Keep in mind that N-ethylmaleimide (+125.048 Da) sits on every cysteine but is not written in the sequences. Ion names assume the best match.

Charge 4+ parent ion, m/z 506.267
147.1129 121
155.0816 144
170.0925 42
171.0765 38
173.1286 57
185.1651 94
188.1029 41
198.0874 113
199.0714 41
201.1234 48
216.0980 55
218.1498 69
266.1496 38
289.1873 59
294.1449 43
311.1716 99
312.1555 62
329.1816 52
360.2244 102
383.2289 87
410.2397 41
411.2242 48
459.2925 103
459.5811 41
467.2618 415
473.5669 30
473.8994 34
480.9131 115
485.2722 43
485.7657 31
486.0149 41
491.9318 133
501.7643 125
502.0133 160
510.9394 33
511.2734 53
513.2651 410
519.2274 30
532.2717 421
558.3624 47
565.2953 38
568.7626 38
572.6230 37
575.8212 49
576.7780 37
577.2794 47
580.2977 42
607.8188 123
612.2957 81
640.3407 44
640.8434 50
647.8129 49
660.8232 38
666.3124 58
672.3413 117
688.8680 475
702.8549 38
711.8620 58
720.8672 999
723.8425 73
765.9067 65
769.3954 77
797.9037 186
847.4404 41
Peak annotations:
- 147.11: y1 +K
- 218.15: y2 +A
- 289.19: y3 +A
- 360.22: y4 +A
- 459.29: y5 +V
- 558.36: y6 +V
- 607.82: y11++
- 672.34: y12++ +E
- 720.87: y13++ +P
- 480.91: y13+++
- 769.40: y14++ +P
- 513.27: y14+++
- 797.90: y15++ +G
- 532.27: y15+++
- 847.44: y16++ +V
- 565.30: y16+++
- 216.10: b2 +QS
- 329.18: b3 +L
- 485.27: b5 +VG
- 201.12: y2-NH3
- 575.82: y11-CH4SO++
- 640.34: y12-CH4SO++
- 688.87: y13-CH4SO++
- 711.86: y13-H2O++
- 765.91: y15-CH4SO++
- 198.09: b2-H2O
- 199.07: b2-NH3
- 311.17: b3-H2O
- 312.16: b3-NH3
- 410.24: b4-H2O
- 411.22: b4-NH3
- 467.26: b5-H2O
- 723.84: b13-H2O++
- 188.10: a2
- 501.76: prec-H2O++++
- 502.01: prec-NH3++++
- 155.08: GP internal
- 640.84: y12-CH4SO++ isotope
Proposed sequence: QSLVGPPESM(+15.99)REHVVAAAK 0.99
Mods: oxidation on M10 | Chemical formula: C86H144N26O28S | Calculated mass: 2021.0364 Da | Cleavages seen: 13 of 18 | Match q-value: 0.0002 | Source protein: Eukaryotic translation initiation factor 3 subunit C (eIF3c, A1ZAX1) | Species: Drosophila melanogaster | Precursor neutral mass: 2021.039 Da

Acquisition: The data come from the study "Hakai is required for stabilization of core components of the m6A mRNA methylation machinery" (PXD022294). Organism(s): Drosophila melanogaster. The digestion used trypsin. Mass spectrometer Q Exactive Plus, fragmentation HCD.